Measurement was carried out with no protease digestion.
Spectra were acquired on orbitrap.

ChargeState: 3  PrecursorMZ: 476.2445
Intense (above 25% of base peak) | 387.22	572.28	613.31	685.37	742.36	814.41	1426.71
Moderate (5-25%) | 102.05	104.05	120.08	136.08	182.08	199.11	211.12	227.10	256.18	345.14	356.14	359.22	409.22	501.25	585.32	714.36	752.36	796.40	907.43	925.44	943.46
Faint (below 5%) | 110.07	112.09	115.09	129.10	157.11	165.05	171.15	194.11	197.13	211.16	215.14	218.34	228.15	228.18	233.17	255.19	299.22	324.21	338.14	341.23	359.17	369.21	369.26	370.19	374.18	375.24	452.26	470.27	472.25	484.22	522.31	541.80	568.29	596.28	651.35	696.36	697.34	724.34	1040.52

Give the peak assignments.
ion	m/z
y1+ +Y	182.08
y2+ +Y	345.14
y3+ +R	501.25
y4+ +A	572.28
y5+ +I	685.37
y6+ +E	814.41
y7+ +E	943.46
b2+ +RV	256.18
b3+ +M	387.22
b3++	194.11
b5+ +PE	613.31
b6+ +E	742.36
b9++ +IAR	541.80
y3-NH3+	484.22
y6-H2O+	796.40
y7-H2O+	925.44
b3-H2O+	369.21
b3-NH3+	370.19
b5-NH3+	596.28
b6-H2O+	724.34
a2+	228.18
a3+	359.22
a5+	585.32
a6+	714.36
p+	1426.71
internal PE-CO	199.11
internal PE	227.10
internal AR	228.15
internal PEE-H2O	338.14
internal IAR	341.23
internal PEE	356.14
internal EIAR	470.27
imm(E)	102.05
imm(M)	104.05
imm(R-NH3)	112.09
imm(Y)	136.08

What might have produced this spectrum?
RVMPEEIARYY, 99%

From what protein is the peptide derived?
Oxidative stress-induced growth inhibitor 2 (OSGIN2, Q9Y236), residues 169 to 179.

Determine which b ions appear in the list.
b2, b3, b5, b6 and b9.

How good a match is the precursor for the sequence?
Using the theoretical m/z of 476.2431, one obtains an error of +2.9 ppm.

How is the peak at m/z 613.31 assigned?
The m/z 613.31 peak is b5+, meaning the first 5 residues (RVMPE), charge 1+.